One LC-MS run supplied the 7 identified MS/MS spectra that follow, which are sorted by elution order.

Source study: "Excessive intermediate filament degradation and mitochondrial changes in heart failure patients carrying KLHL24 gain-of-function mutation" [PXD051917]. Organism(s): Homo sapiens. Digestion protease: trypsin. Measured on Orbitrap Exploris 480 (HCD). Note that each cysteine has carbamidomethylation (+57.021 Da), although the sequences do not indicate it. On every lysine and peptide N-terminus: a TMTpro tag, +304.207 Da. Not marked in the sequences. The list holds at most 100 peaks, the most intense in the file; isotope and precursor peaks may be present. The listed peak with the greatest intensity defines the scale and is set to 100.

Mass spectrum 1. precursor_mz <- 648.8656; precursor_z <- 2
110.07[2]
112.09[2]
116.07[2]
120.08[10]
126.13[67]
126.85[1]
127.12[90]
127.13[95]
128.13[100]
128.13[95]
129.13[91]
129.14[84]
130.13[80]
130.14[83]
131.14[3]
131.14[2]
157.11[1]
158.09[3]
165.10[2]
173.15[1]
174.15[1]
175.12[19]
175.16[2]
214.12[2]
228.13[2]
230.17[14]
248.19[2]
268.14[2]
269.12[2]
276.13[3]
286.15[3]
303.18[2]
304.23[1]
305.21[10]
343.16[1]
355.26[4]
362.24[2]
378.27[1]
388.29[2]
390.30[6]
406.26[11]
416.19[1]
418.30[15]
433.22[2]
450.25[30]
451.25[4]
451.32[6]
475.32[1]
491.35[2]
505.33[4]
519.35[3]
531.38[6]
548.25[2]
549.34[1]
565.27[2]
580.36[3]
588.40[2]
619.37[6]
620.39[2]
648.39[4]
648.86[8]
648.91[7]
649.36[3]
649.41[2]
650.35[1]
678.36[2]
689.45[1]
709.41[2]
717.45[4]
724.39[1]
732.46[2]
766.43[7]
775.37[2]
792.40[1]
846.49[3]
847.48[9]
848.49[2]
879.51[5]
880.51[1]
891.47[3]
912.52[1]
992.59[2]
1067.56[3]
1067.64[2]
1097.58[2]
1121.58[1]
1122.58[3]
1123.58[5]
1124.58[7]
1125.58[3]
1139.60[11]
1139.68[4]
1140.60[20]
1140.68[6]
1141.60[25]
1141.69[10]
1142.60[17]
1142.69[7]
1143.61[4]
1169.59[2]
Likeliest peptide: TVNLDFQR - near certain, 99%
Theoretical neutral mass: 1295.7158 Da; Protein's organism: Homo sapiens; Cleavage: one end was not made by the enzyme; Residues whose order the peaks leave open: none
Peaks accounted for: 112.09 is imm. R-NH3; 120.08 is imm. F; 126.13 is tag reporter; 127.12 is tag reporter; 127.13 is tag reporter; 128.13 is tag reporter; 128.13 is tag reporter; 129.13 is tag reporter; 129.14 is tag reporter; 130.13 is tag reporter; 130.14 is tag reporter; 131.14 is tag reporter; 131.14 is tag reporter; 157.11 is y(1)-H2O; 158.09 is y(1)-NH3; 175.12 is y(1); 286.15 is y(2)-NH3; 303.18 is y(2); 305.21 is tag ion; 343.16 is internal NLD; 378.27 is a(1); 406.26 is b(1); 433.22 is y(3)-NH3; 450.25 is y(3); 451.25 is y(3) 13C; 505.33 is b(2); 548.25 is y(4)-NH3; 565.27 is y(4); 619.37 is b(3); 648.86 is precursor 2+; 649.36 is precursor 2+ 13C; 678.36 is y(5); 732.46 is b(4); 775.37 is y(6)-NH3; 792.40 is y(6); 847.48 is b(5); 848.49 is b(5) 13C; 891.47 is y(7)

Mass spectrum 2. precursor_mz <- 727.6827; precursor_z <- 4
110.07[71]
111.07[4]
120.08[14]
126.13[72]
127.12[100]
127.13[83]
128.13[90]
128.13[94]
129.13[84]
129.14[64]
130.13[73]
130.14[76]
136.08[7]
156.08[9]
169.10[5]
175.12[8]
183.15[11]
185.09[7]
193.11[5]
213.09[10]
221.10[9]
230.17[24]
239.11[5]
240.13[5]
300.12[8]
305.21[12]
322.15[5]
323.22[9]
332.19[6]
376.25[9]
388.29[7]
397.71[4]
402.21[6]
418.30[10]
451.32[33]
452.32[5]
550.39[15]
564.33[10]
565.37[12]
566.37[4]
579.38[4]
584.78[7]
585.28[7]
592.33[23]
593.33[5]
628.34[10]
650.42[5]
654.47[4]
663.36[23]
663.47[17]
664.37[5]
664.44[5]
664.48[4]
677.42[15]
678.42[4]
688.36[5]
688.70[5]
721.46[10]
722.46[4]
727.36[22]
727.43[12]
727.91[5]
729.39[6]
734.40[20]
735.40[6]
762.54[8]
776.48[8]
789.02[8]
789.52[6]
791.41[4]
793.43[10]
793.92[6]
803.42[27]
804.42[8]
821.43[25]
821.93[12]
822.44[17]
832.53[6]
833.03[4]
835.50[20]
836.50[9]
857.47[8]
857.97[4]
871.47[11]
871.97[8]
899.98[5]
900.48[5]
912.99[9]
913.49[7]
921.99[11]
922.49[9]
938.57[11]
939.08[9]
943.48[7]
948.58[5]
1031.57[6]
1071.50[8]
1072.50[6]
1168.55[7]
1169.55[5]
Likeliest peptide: ASEAASPLPDSPGDKLVIVK isolated at M+1 - near certain, 99%
Theoretical neutral mass: 2905.6946 Da; Protein's organism: Homo sapiens; Residues whose order the peaks leave open: S2-E3, P7-L8, P9-D10, P12-D14, K15-L16
Peaks accounted for: 126.13 is tag reporter; 127.12 is tag reporter; 127.13 is tag reporter; 128.13 is tag reporter; 128.13 is tag reporter; 129.13 is tag reporter; 129.14 is tag reporter; 130.13 is tag reporter; 130.14 is tag reporter; 300.12 is internal PDS; 305.21 is tag ion; 376.25 is b(1); 451.32 is y(1); 452.32 is y(1) 13C; 550.39 is y(2); 564.33 is a(3); 592.33 is b(3); 593.33 is b(3) 13C; 654.47 is y(6) 2+; 663.36 is b(4); 663.47 is y(3); 664.37 is b(4) 13C; 664.48 is y(3) 13C; 727.43 is precursor 4+; 734.40 is b(5); 735.40 is b(5) 13C; 762.54 is y(4); 789.02 is y(9) 2+; 789.52 is y(9) 2+ 13C; 803.42 is b(6)-H2O; 804.42 is b(6)-H2O 13C; 821.43 is b(6); 822.44 is b(6) 13C; 832.53 is y(10) 2+; 833.03 is y(10) 2+ 13C; 938.57 is y(12) 2+; 939.08 is y(12) 2+ 13C; 1031.57 is b(8)

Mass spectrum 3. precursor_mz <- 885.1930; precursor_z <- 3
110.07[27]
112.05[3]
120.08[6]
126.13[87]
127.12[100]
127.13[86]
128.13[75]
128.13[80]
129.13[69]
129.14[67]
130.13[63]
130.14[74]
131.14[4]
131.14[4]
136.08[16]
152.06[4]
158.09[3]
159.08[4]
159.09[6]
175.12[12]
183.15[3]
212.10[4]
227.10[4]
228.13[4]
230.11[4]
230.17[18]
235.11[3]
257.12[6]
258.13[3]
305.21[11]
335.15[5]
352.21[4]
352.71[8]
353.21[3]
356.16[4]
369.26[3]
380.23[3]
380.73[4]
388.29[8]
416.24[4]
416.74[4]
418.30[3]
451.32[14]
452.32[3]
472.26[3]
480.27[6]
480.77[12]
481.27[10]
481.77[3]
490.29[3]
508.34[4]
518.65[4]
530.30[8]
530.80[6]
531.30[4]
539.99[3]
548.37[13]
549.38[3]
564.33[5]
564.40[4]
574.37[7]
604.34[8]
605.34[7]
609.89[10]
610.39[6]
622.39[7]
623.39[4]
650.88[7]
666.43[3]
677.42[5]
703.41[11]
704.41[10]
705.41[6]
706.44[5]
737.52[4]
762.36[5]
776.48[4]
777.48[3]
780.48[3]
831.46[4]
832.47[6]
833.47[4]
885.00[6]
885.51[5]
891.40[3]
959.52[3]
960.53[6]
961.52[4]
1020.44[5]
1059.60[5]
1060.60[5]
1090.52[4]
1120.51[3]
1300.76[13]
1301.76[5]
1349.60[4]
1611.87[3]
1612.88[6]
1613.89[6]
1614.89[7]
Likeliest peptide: KPLEAALPSEDLTDLK isolated at M+1 - very likely, 90%
Theoretical neutral mass: 2651.5567 Da; Protein's organism: Homo sapiens; Residues whose order the peaks leave open: P2-A5, P8-L12, T13-D14
Peaks accounted for: 126.13 is tag reporter; 127.12 is tag reporter; 127.13 is tag reporter; 128.13 is tag reporter; 128.13 is tag reporter; 129.13 is tag reporter; 129.14 is tag reporter; 130.13 is tag reporter; 130.14 is tag reporter; 131.14 is tag reporter; 131.14 is tag reporter; 305.21 is tag ion; 369.26 is b(1) 2+; 451.32 is y(1); 452.32 is y(1) 13C; 564.40 is y(2); 574.37 is b(5) 2+; 609.89 is b(6) 2+; 610.39 is b(6) 2+ 13C; 666.43 is b(7) 2+; 706.44 is b(8)-NH3 2+; 737.52 is b(1); 780.48 is y(4)

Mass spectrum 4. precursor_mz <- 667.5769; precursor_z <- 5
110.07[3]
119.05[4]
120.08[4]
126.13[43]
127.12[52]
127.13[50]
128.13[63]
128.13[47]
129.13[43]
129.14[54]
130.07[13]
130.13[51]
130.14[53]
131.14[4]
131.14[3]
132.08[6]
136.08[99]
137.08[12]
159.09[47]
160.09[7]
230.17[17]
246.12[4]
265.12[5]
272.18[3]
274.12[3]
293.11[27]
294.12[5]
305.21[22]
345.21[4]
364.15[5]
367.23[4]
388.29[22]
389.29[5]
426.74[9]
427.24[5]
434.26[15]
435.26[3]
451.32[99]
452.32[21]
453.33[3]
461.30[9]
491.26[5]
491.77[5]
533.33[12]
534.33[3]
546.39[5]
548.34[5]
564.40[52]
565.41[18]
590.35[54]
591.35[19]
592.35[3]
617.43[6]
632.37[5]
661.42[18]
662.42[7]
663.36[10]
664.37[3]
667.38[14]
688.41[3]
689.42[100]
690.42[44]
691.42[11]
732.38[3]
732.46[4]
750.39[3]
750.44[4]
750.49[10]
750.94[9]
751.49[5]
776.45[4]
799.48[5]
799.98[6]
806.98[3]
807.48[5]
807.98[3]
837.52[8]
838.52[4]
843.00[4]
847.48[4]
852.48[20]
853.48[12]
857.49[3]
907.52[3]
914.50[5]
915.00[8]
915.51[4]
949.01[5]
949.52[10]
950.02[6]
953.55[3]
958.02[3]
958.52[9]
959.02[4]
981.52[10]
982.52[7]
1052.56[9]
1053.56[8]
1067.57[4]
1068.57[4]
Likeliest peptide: QQALTVSTDPEHRFELALQLGELK isolated at M+2 - very likely, 90%
Theoretical neutral mass: 3330.8433 Da; Protein's organism: Homo sapiens; Residues whose order the peaks leave open: Q1-A3, L4-E22
Peaks accounted for: 110.07 is imm. H; 120.08 is imm. F; 126.13 is tag reporter; 127.12 is tag reporter; 127.13 is tag reporter; 128.13 is tag reporter; 128.13 is tag reporter; 129.13 is tag reporter; 129.14 is tag reporter; 130.13 is tag reporter; 130.14 is tag reporter; 131.14 is tag reporter; 131.14 is tag reporter; 305.21 is tag ion; 451.32 is y(1); 452.32 is y(1) 13C; 453.33 is y(1) 13C2; 546.39 is y(2)-H2O; 564.40 is y(2); 565.41 is y(2) 13C; 632.37 is b(3); 732.46 is y(4)-H2O

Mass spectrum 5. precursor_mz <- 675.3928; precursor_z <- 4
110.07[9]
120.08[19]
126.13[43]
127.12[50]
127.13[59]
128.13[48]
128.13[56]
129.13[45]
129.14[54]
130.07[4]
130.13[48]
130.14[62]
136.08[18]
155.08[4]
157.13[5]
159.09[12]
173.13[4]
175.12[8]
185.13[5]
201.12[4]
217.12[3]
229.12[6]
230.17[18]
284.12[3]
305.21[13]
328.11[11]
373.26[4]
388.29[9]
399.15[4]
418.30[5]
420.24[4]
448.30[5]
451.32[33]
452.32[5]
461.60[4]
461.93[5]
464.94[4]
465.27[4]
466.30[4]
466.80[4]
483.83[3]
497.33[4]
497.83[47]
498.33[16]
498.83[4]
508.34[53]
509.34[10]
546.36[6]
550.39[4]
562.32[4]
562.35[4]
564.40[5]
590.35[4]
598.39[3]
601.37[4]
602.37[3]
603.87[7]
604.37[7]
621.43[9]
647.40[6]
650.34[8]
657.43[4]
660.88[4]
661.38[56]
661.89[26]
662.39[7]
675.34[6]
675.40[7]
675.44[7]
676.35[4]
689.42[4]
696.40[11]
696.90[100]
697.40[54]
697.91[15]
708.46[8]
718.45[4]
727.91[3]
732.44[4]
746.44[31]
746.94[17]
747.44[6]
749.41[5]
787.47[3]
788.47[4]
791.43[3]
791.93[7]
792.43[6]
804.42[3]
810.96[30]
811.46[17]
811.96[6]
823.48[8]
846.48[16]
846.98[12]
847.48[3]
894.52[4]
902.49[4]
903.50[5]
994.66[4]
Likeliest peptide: KGTVPDDAVEALADSLGK - near certain, 99%
Theoretical neutral mass: 2697.5370 Da; Protein's organism: Homo sapiens; Cleavage: one end was not made by the enzyme; Residues whose order the peaks leave open: K1-T3
Peaks accounted for: 126.13 is tag reporter; 127.12 is tag reporter; 127.13 is tag reporter; 128.13 is tag reporter; 128.13 is tag reporter; 129.13 is tag reporter; 129.14 is tag reporter; 130.13 is tag reporter; 130.14 is tag reporter; 157.13 is internal AL-CO; 173.13 is internal TV-CO; 185.13 is internal AL; 201.12 is internal TV; 229.12 is internal VE; 305.21 is tag ion; 328.11 is internal PDD; 399.15 is internal PDDA; 448.30 is b(3) 2+; 451.32 is y(1); 452.32 is y(1) 13C; 497.83 is b(4) 2+; 498.33 is b(4) 2+ 13C; 498.83 is b(4) 2+ 13C2; 508.34 is y(2); 509.34 is y(2) 13C; 546.36 is b(5) 2+; 603.87 is b(6) 2+; 621.43 is y(3); 661.38 is b(7) 2+; 661.89 is b(7) 2+ 13C; 662.39 is b(7) 2+ 13C2; 696.90 is b(8) 2+; 697.40 is b(8) 2+ 13C; 697.91 is b(8) 2+ 13C2; 708.46 is y(4); 746.44 is b(9) 2+; 746.94 is b(9) 2+ 13C; 747.44 is b(9) 2+ 13C2; 810.96 is b(10) 2+; 811.46 is b(10) 2+ 13C; 811.96 is b(10) 2+ 13C2; 823.48 is y(5); 846.48 is b(11) 2+; 846.98 is b(11) 2+ 13C; 847.48 is b(11) 2+ 13C2; 894.52 is y(6); 902.49 is y(15) 2+; 994.66 is b(4)

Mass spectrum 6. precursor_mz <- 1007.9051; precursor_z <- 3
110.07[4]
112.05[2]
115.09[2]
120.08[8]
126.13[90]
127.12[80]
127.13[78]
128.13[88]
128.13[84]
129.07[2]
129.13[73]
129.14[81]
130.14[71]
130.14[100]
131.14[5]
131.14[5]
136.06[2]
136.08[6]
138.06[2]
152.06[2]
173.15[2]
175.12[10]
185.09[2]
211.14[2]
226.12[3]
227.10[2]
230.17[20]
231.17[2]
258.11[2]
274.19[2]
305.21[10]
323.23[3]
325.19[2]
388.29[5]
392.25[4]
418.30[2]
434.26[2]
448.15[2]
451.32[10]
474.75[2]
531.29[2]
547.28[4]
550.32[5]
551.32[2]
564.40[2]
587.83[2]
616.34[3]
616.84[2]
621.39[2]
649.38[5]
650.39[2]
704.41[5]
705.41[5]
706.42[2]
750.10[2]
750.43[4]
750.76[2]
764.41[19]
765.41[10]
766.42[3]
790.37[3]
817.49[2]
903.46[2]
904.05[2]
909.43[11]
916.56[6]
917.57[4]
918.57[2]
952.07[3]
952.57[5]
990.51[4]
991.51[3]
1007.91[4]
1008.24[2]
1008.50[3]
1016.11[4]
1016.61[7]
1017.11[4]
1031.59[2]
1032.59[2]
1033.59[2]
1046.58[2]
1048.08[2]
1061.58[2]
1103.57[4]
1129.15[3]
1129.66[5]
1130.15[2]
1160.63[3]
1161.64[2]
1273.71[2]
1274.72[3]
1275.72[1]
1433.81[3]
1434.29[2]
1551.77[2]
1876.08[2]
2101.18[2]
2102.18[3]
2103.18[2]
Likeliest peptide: SSAVDPEPQVKLEDVLPLAFTR isolated at M+2 - near certain, 99%
Theoretical neutral mass: 3018.6887 Da; Protein's organism: Homo sapiens; Residues whose order the peaks leave open: S2-A3, P6-E7, P8-K11, P17-T21
Peaks accounted for: 120.08 is imm. F; 126.13 is tag reporter; 127.12 is tag reporter; 127.13 is tag reporter; 128.13 is tag reporter; 128.13 is tag reporter; 129.13 is tag reporter; 129.14 is tag reporter; 130.14 is tag reporter; 130.14 is tag reporter; 131.14 is tag reporter; 131.14 is tag reporter; 175.12 is y(1); 305.21 is tag ion; 325.19 is internal PQV; 392.25 is b(1); 550.32 is b(3); 551.32 is b(3) 13C; 621.39 is a(4); 649.38 is b(4); 650.39 is b(4) 13C; 704.41 is y(6); 705.41 is y(6) 13C; 706.42 is y(6) 13C2; 764.41 is b(5); 765.41 is b(5) 13C; 766.42 is b(5) 13C2; 817.49 is y(7); 916.56 is y(8); 917.57 is y(8) 13C; 918.57 is y(8) 13C2; 990.51 is b(7); 991.51 is b(7) 13C; 1031.59 is y(9); 1032.59 is y(9) 13C; 1033.59 is y(9) 13C2; 1160.63 is y(10); 1161.64 is y(10) 13C; 1273.71 is y(11); 1274.72 is y(11) 13C; 1275.72 is y(11) 13C2

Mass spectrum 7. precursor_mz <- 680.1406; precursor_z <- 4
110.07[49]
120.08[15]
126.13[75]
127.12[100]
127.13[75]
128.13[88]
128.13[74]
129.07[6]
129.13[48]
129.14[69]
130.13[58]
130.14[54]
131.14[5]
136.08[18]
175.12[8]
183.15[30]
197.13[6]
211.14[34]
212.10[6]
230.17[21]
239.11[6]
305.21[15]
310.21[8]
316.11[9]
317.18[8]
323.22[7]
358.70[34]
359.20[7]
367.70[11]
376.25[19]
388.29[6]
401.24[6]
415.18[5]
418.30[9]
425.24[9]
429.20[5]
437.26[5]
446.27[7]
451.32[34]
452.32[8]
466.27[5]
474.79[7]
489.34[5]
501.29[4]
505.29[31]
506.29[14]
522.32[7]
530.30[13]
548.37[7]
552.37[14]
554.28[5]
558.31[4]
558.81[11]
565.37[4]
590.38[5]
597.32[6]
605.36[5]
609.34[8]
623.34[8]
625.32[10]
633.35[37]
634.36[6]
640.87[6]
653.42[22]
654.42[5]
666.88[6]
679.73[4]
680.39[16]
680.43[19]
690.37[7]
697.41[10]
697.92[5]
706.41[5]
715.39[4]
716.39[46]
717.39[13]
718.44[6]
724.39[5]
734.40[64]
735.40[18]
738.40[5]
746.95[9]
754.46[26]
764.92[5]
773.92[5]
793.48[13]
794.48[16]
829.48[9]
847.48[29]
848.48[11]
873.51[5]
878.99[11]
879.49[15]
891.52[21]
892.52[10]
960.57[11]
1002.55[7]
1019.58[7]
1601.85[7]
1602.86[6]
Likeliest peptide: AEQTILPLVDEALQHTTTK isolated at M+1 - near certain, 99%
Theoretical neutral mass: 2715.5304 Da; Protein's organism: Homo sapiens; Residues whose order the peaks leave open: P7-L8, E11-L13
Peaks accounted for: 110.07 is imm. H; 126.13 is tag reporter; 127.12 is tag reporter; 127.13 is tag reporter; 128.13 is tag reporter; 128.13 is tag reporter; 129.13 is tag reporter; 129.14 is tag reporter; 130.13 is tag reporter; 130.14 is tag reporter; 131.14 is tag reporter; 183.15 is internal LP-CO; 211.14 is internal LP; 239.11 is internal HT; 305.21 is tag ion; 310.21 is internal PLV; 316.11 is internal DEA; 376.25 is b(1); 415.18 is internal VDEA; 425.24 is internal PLVD; 429.20 is internal DEAL; 437.26 is y(5)-H2O 2+; 446.27 is y(5) 2+; 451.32 is y(1); 452.32 is y(1) 13C; 501.29 is y(6)-H2O 2+; 505.29 is b(2); 552.37 is y(2); 554.28 is internal PLVDE; 605.36 is a(3); 625.32 is internal PLVDEA; 633.35 is b(3); 634.36 is b(3) 13C; 653.42 is y(3); 654.42 is y(3) 13C; 666.88 is y(9) 2+; 706.41 is a(4); 715.39 is y(10)-H2O 2+; 716.39 is b(4)-H2O; 717.39 is b(4)-H2O 13C; 724.39 is y(10) 2+; 734.40 is b(4); 735.40 is b(4) 13C; 754.46 is y(4); 764.92 is y(11)-H2O 2+; 773.92 is y(11) 2+; 829.48 is b(5)-H2O; 847.48 is b(5); 848.48 is b(5) 13C; 873.51 is y(5)-H2O; 878.99 is y(13) 2+; 879.49 is y(13) 2+ 13C; 891.52 is y(5); 892.52 is y(5) 13C; 960.57 is b(6); 1002.55 is y(6)-NH3; 1019.58 is y(6)